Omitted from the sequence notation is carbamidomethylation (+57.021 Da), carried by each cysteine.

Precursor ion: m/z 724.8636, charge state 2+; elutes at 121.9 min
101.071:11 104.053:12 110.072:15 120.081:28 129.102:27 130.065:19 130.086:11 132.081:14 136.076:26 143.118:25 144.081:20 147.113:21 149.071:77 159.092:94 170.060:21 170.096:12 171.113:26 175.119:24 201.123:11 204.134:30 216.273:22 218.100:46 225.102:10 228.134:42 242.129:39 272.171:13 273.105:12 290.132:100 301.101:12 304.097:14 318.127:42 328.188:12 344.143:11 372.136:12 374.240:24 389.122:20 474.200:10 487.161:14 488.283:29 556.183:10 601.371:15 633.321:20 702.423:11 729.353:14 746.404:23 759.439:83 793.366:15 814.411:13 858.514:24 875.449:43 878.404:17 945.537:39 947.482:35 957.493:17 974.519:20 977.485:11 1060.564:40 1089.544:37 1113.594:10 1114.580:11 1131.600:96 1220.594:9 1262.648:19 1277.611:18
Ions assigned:
| m/z | ion |
|---|---|
| 147.113 | y1 |
| 204.134 | y2 |
| 374.240 | y4 |
| 488.283 | y5 |
| 601.371 | y6 |
| 759.439 | y8 |
| 945.537 | y10 |
| 1060.564 | y11 |
| 1131.600 | y12 |
| 1262.648 | y13 |
| 318.127 | b2 |
| 129.102 | y1-H2O |
| 130.086 | y1-NH3 |
| 1113.594 | y12-H2O |
| 1114.580 | y12-NH3 |
| 290.132 | a2 |
| 143.118 | internal GL-CO |
| 171.113 | internal GL |
| 228.134 | internal LN |
| 104.053 | imm M |
| 159.092 | imm W |
ID: WMADSVGTLNGLGK 99%
Modifications: none
Theoretical neutral mass: 1447.7129 Da
Mass error: -0.2 ppm
Intensity explained: 48%
Cleavages seen: 10 of 13
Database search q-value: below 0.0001
Source protein: Solute carrier family 7 member 14 (SLC7A14, Q8TBB6)
Protein positions: 169-182
Precursor neutral mass: 1447.713 Da

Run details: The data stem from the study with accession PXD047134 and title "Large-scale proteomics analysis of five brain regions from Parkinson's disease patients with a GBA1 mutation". Biological source: Homo sapiens. Sample details: material: brain tissue; clinical group: idiopathic Parkinson's disease. Digest: trypsin. MS/MS on Q Exactive HF, fragmentation by HCD.